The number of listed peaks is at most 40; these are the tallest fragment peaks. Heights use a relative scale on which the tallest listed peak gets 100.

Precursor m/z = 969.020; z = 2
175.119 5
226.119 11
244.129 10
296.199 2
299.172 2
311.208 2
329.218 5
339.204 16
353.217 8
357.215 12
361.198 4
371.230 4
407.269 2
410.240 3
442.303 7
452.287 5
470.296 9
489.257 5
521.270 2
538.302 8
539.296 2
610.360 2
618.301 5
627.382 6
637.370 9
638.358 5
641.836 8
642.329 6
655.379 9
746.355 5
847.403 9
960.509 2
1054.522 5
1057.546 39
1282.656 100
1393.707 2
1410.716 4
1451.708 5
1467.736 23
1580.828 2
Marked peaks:
y1	175.119
y2	361.198
y3	489.257
y4	618.301
y5	746.355
y6	847.403
y8	1057.546
y10	1282.656
y10++	641.836
y11	1410.716
y12	1467.736
y13	1580.828
b3	244.129
b4	357.215
b5	470.296
b7	655.379
b3-H2O	226.119
b4-H2O	339.204
b5-H2O	452.287
b7-H2O	637.370
b7-NH3	638.358
a4	329.218
a5	442.303
a7	627.382
precursor-NH3++	960.509
internal-LGQ	299.172
internal-SLLG	371.230
Suggested sequence: GVSLLGQPQPLTQEQWR
Assignment confidence: high
Other candidates: none found
Formula: C86H137N25O26; Calculated mass: 1936.0167 Da; Explained intensity: 87%; Cleavages seen: 12 of 16; Species: Homo sapiens

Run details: The material is from Homo sapiens. The data were collected using HCD fragmentation.